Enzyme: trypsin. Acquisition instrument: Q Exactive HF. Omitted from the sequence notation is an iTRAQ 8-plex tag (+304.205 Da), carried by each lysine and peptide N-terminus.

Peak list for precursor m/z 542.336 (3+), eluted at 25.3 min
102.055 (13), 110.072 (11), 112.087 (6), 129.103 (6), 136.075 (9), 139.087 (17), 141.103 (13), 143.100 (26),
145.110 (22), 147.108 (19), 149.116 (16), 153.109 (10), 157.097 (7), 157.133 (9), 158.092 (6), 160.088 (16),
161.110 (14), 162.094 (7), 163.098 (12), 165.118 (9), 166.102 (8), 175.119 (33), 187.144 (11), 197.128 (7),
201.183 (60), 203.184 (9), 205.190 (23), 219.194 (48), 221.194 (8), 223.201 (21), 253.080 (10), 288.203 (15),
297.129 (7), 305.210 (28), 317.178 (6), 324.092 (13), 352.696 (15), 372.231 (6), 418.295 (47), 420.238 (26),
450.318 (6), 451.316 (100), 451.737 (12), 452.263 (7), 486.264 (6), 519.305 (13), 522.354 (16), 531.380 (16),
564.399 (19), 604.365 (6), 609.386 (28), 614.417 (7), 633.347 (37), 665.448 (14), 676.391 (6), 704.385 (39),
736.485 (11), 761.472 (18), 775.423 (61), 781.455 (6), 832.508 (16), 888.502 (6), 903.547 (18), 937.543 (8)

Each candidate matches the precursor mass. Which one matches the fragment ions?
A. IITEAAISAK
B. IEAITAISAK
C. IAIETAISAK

IITEAAISAK, candidate A.

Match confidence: highly likely
Peak assignments: imm(E) at 102.055, intact tag at 305.210, b1 at 418.295, y1 at 451.316, y2 at 522.354, b2 at 531.380, y9^2 at 604.365, y3 at 609.386, b3-H2O at 614.417, b4 at 761.472, b5 at 832.508, b6 at 903.547